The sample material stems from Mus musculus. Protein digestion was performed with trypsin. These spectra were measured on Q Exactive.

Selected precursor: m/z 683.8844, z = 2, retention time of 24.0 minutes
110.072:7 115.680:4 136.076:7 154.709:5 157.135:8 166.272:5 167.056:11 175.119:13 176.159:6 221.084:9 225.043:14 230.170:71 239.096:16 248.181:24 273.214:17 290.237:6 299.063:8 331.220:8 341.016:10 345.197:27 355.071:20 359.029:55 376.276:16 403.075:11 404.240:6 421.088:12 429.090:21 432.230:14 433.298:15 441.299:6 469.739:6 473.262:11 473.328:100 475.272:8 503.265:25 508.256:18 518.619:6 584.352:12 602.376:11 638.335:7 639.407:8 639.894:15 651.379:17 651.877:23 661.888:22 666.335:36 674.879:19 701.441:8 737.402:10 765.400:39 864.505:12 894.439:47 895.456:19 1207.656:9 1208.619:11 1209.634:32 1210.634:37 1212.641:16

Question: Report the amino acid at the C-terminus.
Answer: Lysine, i.e. K.

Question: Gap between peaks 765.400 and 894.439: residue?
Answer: Gap of 129.039 observed, consistent with residue mass 129.043 for glutamate (E).

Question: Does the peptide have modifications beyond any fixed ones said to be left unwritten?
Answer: Yes, the peptide is modified: a TMT 6/10/11-plex tag on the N-terminus and a TMT 6/10/11-plex tag on K8.

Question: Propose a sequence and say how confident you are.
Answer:
#1 (tmt)-DSAYVEPK(tmt) (prob. 0.99)

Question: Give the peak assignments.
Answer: 136.076 imm(Y) | 230.170 tag ion | 345.197 b1 | 376.276 y1 | 432.230 b2 | 473.328 y2 | 475.272 a3 | 503.265 b3 | 602.376 y3 | 638.335 a4 | 666.335 b4 | 674.879 parent-H2O^2+ | 701.441 y4 | 737.402 a5 | 765.400 b5 | 864.505 y5 | 894.439 b6

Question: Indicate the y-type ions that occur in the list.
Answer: y1, y2, y3, y4 and y5.

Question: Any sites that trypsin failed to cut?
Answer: No, none.